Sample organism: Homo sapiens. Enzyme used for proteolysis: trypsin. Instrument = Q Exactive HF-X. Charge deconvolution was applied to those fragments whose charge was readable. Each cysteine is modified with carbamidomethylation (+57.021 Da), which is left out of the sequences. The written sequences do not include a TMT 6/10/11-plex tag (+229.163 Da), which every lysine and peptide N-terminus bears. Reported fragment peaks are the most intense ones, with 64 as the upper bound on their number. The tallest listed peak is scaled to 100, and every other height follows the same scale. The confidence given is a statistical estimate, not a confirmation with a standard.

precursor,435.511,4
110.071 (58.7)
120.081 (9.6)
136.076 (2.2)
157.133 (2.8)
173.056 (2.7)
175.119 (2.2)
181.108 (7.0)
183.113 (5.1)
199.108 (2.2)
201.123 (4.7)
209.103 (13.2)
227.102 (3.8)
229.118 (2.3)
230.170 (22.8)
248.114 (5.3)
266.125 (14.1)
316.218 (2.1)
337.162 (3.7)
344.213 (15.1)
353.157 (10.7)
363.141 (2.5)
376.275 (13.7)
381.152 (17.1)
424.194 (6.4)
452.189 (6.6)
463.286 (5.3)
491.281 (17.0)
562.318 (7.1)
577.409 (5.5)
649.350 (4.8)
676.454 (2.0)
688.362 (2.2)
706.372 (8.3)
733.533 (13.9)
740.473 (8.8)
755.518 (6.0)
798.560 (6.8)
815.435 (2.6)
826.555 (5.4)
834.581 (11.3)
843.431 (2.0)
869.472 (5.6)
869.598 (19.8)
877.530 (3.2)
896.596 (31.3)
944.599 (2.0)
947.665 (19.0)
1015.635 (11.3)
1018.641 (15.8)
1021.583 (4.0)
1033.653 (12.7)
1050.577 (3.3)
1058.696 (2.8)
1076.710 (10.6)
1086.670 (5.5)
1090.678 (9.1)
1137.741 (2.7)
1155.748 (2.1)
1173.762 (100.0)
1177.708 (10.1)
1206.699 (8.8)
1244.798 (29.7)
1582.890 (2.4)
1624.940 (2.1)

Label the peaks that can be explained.
- 110.071: imm(H)
- 120.081: imm(F)
- 136.076: imm(Y)
- 230.170: intact tag
- 316.218: a1
- 344.213: b1
- 353.157: internal ASGH
- 376.275: y1
- 463.286: a2
- 491.281: b2
- 562.318: b3
- 649.350: b4
- 688.362: b5-18
- 706.372: b5
- 733.533: y2
- 815.435: a6
- 843.431: b6
- 896.596: y3
- 1033.653: y4
- 1090.678: y5
- 1177.708: y6

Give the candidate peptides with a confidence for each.
#1 NFASGHYKK (confidence 0.99)

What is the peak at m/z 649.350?
The identity of the m/z 649.350 peak is b4: the first 4 residues (NFAS), charge 1+.

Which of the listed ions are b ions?
b1, b2, b3, b4, b5 and b6.